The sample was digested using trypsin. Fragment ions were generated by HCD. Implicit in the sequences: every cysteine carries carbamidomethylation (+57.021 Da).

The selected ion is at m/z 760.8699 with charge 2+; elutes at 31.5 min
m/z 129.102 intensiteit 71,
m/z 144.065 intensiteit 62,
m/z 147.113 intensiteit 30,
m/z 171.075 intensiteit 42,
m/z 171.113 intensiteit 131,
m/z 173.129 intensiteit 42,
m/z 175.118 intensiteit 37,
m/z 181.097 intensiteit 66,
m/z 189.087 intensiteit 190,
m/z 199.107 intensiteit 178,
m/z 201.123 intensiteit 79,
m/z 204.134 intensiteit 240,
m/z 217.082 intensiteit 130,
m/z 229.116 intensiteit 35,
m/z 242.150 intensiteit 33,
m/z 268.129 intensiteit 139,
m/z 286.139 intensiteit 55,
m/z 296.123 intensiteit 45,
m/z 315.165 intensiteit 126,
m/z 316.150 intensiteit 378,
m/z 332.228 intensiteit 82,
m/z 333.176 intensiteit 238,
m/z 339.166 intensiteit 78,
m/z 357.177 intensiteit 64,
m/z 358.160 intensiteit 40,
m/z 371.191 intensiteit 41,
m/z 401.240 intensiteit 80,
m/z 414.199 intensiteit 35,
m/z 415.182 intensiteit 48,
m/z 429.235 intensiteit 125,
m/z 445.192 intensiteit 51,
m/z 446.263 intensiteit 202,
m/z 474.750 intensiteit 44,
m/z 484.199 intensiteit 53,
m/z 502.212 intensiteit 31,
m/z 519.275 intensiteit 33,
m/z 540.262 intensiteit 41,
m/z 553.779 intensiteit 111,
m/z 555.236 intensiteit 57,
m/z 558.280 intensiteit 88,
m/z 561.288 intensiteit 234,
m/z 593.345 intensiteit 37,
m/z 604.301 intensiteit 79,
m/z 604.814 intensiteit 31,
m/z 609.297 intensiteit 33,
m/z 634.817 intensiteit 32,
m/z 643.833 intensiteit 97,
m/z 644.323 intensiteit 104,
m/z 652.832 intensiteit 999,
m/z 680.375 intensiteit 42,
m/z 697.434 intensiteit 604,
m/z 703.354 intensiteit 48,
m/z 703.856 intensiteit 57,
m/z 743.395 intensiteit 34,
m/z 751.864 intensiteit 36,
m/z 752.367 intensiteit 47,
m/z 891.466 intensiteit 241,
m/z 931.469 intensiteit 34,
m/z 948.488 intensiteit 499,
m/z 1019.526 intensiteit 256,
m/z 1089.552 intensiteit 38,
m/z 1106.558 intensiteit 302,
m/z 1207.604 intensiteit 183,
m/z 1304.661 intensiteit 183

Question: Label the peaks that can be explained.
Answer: y13++ at 652.832 | y9 at 948.488 | y11 at 1106.558 | y10 at 1019.526 | y8 at 891.466 | y2 at 204.134 | a2 at 189.087 | y12 at 1207.604 | y13 at 1304.661 | TP internal at 199.107 | TP-CO internal at 171.113 | b2 at 217.082 | y11++ at 553.779 | y13-NH3++ at 644.323 | y13-H2O++ at 643.833 | y3 at 332.228 | y12++ at 604.301 | y1-H2O at 129.102 | TP-H2O internal at 181.097 | PTSA internal at 357.177 | y14++ 13C at 703.856 | b6-H2O at 555.236 | a3 at 286.139 | b5-H2O at 484.199 | b4 at 415.182 | y14++ at 703.354 | prec-H2O++ 13C at 752.367 | b3-H2O at 296.123 | y9++ at 474.750 | y6 at 680.375 | y5 at 593.345 | prec-H2O++ at 751.864 | PTSAG internal at 414.199 | y9-NH3 at 931.469 | b5 at 502.212 | y1 at 147.113

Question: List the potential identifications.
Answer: {"DTPTSAGPNSFNKGK": 0.99}

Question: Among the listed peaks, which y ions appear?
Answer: y1, y2, y3, y5, y6, y8, y9, y10, y11, y12, y13 and y14.

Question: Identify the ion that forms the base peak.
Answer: The ion observed at m/z 652.832 is y13++. It represents the last 13 residues (PTSAGPNSFNKGK), charge 2+.